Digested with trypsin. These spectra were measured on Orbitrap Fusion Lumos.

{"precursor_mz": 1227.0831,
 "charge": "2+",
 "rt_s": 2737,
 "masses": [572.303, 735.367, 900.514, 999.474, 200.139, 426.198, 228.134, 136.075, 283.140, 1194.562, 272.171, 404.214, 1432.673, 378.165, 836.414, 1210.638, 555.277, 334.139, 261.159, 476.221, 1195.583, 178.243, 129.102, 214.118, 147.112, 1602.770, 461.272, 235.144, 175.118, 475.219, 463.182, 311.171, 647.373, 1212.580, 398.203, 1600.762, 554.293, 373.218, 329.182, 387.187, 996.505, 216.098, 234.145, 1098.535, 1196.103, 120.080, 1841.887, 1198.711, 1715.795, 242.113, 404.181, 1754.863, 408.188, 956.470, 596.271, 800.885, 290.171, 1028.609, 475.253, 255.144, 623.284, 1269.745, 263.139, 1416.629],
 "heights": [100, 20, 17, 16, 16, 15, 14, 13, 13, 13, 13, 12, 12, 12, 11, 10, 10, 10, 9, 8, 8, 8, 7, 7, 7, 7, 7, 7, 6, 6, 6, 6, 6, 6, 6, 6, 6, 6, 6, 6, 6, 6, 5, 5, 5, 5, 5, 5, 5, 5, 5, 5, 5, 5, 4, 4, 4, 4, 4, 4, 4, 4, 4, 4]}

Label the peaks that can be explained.
y1 +K 147.11, y2 +E(me) 290.17, y3 +N 404.21, y4 +A 475.25, y5 +P 572.30, y6 +Y 735.37, y7 +T 836.41, y8 +Y 999.47, y10 +NV 1212.58, y12 +GY 1432.67, y14 +GL 1602.77, b2 +NL 228.13, b3 +T 329.18, y1-H2O 129.10, y3-NH3 387.19, y5-H2O 554.29, y5-NH3 555.28, b3-H2O 311.17, b4-NH3 426.20, a2 200.14, int NV 214.12, int TN 216.10, int VY-CO 235.14, int VY 263.14, int PAN 283.14, immonium F 120.08, immonium Y 136.08

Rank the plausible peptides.
NLTNSSSFGLGYNVYTYPANE(me)K
Probability correct: 0.90